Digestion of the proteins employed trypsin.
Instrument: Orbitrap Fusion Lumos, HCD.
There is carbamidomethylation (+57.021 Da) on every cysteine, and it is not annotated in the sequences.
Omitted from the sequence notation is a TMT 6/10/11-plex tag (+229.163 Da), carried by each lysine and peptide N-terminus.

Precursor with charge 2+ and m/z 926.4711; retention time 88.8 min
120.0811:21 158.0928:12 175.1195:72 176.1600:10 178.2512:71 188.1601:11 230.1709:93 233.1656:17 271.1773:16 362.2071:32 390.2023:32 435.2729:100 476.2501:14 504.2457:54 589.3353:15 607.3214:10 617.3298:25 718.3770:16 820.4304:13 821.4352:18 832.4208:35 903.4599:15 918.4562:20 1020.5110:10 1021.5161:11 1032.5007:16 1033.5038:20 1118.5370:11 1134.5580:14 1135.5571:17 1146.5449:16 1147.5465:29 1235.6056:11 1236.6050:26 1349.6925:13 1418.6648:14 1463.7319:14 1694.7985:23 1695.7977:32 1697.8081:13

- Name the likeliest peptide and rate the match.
  * CNLTNAENVGDFIR - 99%

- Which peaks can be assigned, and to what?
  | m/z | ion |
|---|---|
| 175.1195 | y1 |
| 435.2729 | y3 |
| 607.3214 | y5 |
| 820.4304 | y7 |
| 1020.5110 | y9 |
| 1134.5580 | y10 |
| 1235.6056 | y11 |
| 390.2023 | b1 |
| 504.2457 | b2 |
| 617.3298 | b3 |
| 718.3770 | b4 |
| 832.4208 | b5 |
| 903.4599 | b6 |
| 1032.5007 | b7 |
| 1146.5449 | b8 |
| 158.0928 | y1-NH3 |
| 271.1773 | y2-NH3 |
| 362.2071 | a1 |
| 476.2501 | a2 |
| 589.3353 | a3 |
| 120.0811 | imm(F) |
| 230.1709 | cleaved tag |
| 1021.5161 | y9 isotope |
| 1033.5038 | b7 isotope |
| 1135.5571 | y10 isotope |